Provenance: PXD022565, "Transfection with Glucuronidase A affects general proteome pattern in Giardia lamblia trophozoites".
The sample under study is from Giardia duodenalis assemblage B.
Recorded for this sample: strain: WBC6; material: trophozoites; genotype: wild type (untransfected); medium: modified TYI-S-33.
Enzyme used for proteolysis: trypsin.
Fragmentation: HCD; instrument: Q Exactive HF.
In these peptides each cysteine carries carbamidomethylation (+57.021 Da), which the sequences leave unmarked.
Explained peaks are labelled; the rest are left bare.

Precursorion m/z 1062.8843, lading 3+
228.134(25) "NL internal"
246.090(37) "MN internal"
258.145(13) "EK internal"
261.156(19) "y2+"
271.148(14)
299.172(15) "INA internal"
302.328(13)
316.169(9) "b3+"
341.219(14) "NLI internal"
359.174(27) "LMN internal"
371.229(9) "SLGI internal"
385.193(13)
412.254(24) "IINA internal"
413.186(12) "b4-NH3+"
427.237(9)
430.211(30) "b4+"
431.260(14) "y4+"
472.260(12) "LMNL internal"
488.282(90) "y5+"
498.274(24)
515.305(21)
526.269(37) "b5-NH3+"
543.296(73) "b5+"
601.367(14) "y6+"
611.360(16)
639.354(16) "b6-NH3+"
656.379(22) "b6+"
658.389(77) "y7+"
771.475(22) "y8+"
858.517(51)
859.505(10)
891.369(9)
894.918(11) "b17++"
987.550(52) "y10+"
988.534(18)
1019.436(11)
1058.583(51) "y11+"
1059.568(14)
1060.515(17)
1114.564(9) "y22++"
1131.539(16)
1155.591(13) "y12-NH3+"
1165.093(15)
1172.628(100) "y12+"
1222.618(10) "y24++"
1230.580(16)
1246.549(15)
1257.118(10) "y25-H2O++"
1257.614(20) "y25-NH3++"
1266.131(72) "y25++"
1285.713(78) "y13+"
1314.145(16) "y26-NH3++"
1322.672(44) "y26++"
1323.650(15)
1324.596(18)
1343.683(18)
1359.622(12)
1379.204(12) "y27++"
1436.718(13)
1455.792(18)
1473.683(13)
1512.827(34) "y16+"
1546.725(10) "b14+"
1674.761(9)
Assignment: ALMNLISDTSEKNEQGGIINAESLGIGGLNK (0.99)
Modified residues: none
Error: +2.3 ppm
Explained intensity: 73%
Bond coverage: 19 of 30
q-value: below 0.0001
Neutral mass: 3185.631 Da
Order taken from the database: A1-M3, D8-T9, S10-E14, E22-S23, G28-L29, N30-K31